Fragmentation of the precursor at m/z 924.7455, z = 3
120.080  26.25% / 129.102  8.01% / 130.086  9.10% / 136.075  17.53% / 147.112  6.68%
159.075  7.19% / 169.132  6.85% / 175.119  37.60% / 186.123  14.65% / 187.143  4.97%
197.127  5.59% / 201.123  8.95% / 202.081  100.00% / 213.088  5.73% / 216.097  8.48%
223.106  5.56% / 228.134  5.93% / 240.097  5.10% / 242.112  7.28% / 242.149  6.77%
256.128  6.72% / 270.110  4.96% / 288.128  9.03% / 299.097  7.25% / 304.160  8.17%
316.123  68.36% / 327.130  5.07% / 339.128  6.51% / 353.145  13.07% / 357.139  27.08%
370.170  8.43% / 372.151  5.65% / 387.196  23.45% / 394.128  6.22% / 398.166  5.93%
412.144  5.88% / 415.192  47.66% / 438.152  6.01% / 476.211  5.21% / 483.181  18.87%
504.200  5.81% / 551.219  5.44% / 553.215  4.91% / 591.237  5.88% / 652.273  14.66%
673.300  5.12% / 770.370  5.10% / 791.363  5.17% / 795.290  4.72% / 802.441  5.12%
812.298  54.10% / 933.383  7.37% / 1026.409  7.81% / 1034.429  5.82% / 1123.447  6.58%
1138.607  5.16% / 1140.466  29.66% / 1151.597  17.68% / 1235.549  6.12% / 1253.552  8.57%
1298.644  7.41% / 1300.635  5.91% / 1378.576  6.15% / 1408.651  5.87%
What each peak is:
y1 175.119
y4 551.219
y5 652.273
y6 812.298
y9 1140.466
y10 1253.552
b2 202.081
b3 316.123
b4 415.192
y9-NH3 1123.447
y10-H2O 1235.549
b3-NH3 299.097
b4-NH3 398.166
a3 288.128
a4 387.196
internal-VP-CO 169.132
internal-VP 197.127
internal-NT 216.097
internal-LN 228.134
internal-PGS 242.112
internal-PGSD 357.139
internal-TIC(+57.02)T 476.211
internal-PGSDFS 591.237
imm F 120.080
Putative peptide: SNNVPGSDFSVGADTALNTIC(+57.02)TTC(+57.02)DR 90%
Precursor error: +0.7 ppm
Share of listed intensity explained: 63%
Protein: ATP-dependent 6-phosphofructokinase, muscle type (PFKM, P08237)
Protein positions: 530-555

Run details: The sample derives from Homo sapiens. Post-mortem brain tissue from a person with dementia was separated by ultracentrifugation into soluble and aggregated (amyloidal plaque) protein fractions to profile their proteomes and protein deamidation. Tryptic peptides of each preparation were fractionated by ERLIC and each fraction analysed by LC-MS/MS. Fragmentation used: HCD.